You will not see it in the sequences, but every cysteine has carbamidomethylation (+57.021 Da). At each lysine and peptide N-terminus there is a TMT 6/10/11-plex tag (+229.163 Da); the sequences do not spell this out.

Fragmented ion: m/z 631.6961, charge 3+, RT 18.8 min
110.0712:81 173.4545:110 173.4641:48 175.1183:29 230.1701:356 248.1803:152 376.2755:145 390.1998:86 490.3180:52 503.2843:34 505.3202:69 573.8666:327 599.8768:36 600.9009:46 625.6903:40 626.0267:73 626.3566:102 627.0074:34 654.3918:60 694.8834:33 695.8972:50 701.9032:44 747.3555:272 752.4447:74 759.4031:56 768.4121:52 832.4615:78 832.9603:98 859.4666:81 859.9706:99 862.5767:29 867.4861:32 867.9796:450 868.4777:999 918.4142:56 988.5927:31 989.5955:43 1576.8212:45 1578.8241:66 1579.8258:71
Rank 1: CLEN[Deamidated]GNLKEK (confidence 0.99)
Formula: C73[13C]12H144N17[15N]3O25S | Monoisotopic mass: 1892.0646 Da | Intensity explained: 39% | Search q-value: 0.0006 | Protein: Dehydrogenase/reductase SDR family member 7 (DHRS7, Q9Y394) | Position in protein: 94-103 | Organism: Homo sapiens | Stretches of unproven order: E3-N4, G5-N6
What each peak is:
110.0712 81 none
173.4545 110 none
173.4641 48 none
175.1183 29 none
230.1701 356 tag ion
248.1803 152 none
376.2755 145 y(1)
390.1998 86 b(1)
490.3180 52 none
503.2843 34 b(2)
505.3202 69 y(2)
573.8666 327 y(6)(2+)
599.8768 36 none
600.9009 46 none
625.6903 40 precursor-H2O(3+)
626.0267 73 precursor-NH3(3+)
626.3566 102 precursor-NH3(3+) 13C
627.0074 34 none
654.3918 60 none
694.8834 33 b(8)(2+)
695.8972 50 y(8)(2+)
701.9032 44 none
747.3555 272 b(4)
752.4447 74 y(9)(2+)
759.4031 56 b(9)(2+)
768.4121 52 none
832.4615 78 none
832.9603 98 none
859.4666 81 none
859.9706 99 none
862.5767 29 y(3)
867.4861 32 none
867.9796 450 none
868.4777 999 none
918.4142 56 b(6)
988.5927 31 none
989.5955 43 none
1576.8212 45 none
1578.8241 66 none
1579.8258 71 none

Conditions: Taxonomy: Homo sapiens. Sample conditions: material: sperm from semen; clinical group: normal. The proteins had been digested by trypsin. Data were collected with HCD fragmentation on Orbitrap Fusion.